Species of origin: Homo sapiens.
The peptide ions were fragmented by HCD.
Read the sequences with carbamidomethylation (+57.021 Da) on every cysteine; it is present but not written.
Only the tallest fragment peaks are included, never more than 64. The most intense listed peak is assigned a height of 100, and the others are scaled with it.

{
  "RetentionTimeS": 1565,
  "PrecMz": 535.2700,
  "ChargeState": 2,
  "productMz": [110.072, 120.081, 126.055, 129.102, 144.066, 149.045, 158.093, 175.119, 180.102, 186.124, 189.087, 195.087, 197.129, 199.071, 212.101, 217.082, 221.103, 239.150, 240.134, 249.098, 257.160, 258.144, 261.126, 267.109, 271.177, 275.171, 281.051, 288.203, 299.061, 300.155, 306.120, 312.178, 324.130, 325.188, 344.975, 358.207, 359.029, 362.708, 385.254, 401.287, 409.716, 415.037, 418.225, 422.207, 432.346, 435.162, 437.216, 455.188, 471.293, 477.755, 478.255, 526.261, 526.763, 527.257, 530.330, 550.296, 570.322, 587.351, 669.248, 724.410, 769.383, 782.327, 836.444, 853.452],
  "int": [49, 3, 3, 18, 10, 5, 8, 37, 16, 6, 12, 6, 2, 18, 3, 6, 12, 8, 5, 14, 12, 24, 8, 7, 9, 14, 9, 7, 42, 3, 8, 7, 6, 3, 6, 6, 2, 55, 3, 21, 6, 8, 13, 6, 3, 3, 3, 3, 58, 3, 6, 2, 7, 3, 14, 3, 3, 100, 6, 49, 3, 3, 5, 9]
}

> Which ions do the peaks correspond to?
- y1 +R, 175.12
- y2 +L, 288.20
- y3 +I, 401.29
- y4 +E, 530.33
- y5 +G, 587.35
- y6 +H, 724.41
- y6(2+), 362.71
- y7 +Q(+0.98), 853.45
- y8(2+) +T, 477.76
- b2 +DT, 217.08
- b6, 669.25
- b7 +I, 782.33
- y1-NH3, 158.09
- y2-NH3, 271.18
- y5-NH3, 570.32
- y7-H2O(2+), 418.23
- b2-H2O, 199.07
- a2, 189.09
- parent-H2O(2+), 526.26
- internal HG, 195.09
- internal Q(+0.98)H, 267.11
- internal GEI, 300.16
- internal Q(+0.98)HG, 324.13
- internal HGEI, 437.22
- H immonium, 110.07

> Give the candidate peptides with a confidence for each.
DTQ(+0.98)HGEILR
Reliability: strong, 90%

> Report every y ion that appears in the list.
y1, y2, y3, y4, y5, y6, y7 and y8.